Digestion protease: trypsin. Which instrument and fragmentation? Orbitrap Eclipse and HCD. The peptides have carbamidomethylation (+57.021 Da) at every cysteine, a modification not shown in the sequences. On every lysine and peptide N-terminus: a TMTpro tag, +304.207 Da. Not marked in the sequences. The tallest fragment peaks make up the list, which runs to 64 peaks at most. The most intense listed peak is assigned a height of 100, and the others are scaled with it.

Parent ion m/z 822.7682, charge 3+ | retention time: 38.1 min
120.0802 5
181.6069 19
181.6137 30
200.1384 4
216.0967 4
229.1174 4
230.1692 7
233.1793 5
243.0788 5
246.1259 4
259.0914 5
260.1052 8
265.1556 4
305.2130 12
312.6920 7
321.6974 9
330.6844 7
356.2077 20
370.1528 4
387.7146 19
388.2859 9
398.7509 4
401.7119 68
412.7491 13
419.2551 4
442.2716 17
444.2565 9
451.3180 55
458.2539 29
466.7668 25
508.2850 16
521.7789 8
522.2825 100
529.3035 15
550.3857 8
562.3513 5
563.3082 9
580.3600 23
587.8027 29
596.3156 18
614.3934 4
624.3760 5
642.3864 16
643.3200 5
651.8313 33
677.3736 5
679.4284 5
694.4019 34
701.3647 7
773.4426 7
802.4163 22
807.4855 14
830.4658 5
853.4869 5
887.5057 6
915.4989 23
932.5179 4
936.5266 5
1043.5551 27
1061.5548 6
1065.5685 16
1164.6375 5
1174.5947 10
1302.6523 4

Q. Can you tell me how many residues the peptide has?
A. 15 amino acid residues.

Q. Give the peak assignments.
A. 229.1174 int. VE, 259.0914 int. EE, 260.1052 int. QM, 265.1556 b2++, 305.2130 cleaved tag, 312.6920 b3-H2O++, 321.6974 b3++, 401.7119 b4++, 442.2716 b1, 451.3180 y1, 458.2539 b5++, 522.2825 b6++, 529.3035 b2, 562.3513 y2-H2O, 580.3600 y2, 587.8027 b7++, 614.3934 a3, 624.3760 b3-H2O, 642.3864 b3, 643.3200 b8-NH3++, 651.8313 b8++, 677.3736 y3-NH3, 694.4019 y3, 701.3647 b9++, 802.4163 b4, 807.4855 y4, 887.5057 a5, 915.4989 b5, 936.5266 y5, 1043.5551 b6, 1065.5685 y6, 1164.6375 y7, 1174.5947 b7, 1302.6523 b8

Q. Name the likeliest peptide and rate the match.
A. HSLCLQMQVEELNEK
Reliability: 99%

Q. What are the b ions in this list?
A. b1, b2, b3, b4, b5, b6, b7, b8 and b9.